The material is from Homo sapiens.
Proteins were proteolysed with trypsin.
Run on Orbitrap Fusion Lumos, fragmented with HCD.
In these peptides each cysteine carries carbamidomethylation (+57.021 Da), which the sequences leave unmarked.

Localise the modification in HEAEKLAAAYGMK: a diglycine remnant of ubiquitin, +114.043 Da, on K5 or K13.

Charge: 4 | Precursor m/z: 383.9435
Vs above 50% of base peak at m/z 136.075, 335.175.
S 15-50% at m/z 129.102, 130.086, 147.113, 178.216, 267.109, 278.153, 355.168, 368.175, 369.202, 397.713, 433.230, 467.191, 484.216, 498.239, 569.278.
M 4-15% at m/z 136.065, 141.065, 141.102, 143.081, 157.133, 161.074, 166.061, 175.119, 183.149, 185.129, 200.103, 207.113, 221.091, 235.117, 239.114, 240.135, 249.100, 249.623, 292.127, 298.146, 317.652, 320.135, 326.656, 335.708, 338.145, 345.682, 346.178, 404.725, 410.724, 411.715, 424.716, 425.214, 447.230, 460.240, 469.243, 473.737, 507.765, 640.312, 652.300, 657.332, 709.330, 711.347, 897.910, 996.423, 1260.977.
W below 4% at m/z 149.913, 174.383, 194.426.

It is on K5, making the peptide HEAEK[+114.0429]LAAAYGMK. When tested against y1 at 147.113, y3 at 335.175 and y4 at 498.239, the placement at K5 holds and the placement at K13 does not.

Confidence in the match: very high
Identified fragments: 129.102 (y1-H2O), 130.086 (y1-NH3), 136.075 (imm. Y), 143.081 (internal-AA), 147.113 (y1), 157.133 (internal-LA-CO), 185.129 (internal-LA), 221.091 (internal-YG), 239.114 (a2), 249.100 (b2-H2O), 249.623 (y4(2+)), 267.109 (b2), 278.153 (y2), 292.127 (internal-AYG), 320.135 (b3-H2O), 335.175 (y3), 338.145 (b3), 355.168 (b5(2+)), 411.715 (b6(2+)), 447.230 (b7(2+)), 467.191 (b4), 473.737 (b8-H2O(2+)), 498.239 (y4), 569.278 (y5), 640.312 (y6), 709.330 (b5), 711.347 (y7)